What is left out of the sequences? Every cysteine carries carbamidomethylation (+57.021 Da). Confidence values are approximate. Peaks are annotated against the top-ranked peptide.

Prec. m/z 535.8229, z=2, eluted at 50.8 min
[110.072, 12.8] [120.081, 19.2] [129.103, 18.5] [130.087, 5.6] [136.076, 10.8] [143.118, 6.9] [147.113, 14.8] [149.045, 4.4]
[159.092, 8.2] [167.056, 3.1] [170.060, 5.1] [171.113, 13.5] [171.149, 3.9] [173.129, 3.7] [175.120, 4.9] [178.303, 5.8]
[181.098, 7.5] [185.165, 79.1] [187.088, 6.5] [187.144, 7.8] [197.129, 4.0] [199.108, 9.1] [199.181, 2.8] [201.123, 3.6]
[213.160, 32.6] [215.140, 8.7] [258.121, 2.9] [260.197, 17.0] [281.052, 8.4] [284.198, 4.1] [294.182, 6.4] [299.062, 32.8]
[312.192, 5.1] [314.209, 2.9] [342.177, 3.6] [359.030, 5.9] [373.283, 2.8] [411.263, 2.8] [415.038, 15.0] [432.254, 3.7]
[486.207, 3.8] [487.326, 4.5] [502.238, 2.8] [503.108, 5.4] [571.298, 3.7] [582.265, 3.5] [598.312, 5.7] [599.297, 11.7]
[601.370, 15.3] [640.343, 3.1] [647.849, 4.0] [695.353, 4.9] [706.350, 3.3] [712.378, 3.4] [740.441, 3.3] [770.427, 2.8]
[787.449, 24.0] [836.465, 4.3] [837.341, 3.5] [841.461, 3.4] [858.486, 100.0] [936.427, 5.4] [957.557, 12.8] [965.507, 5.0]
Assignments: y1 (147.113); y2 (260.197); y3 (373.283); y4 (487.326); y5 (601.370); y6 (787.449); y7 (858.486); y8 (957.557); b2 (213.160); b3 (284.198); y1-H2O (129.103); y1-NH3 (130.087); y6-NH3 (770.427); y7-NH3 (841.461); a2 (185.165); int VA-CO (143.118); int VA (171.113); int NNL (342.177); imm. W (159.092)
Leading candidate: LVAWNNLLK, 99%
Molecular formula: C51H83N13O12; Precursor mass error: +2.6 ppm; Share of listed intensity explained: 56%; Backbone bonds with an ion: 8 of 8; Observed mass: 1069.631 Da

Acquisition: The peptides result from digestion with trypsin. MS/MS on Orbitrap Fusion Lumos, fragmentation by HCD.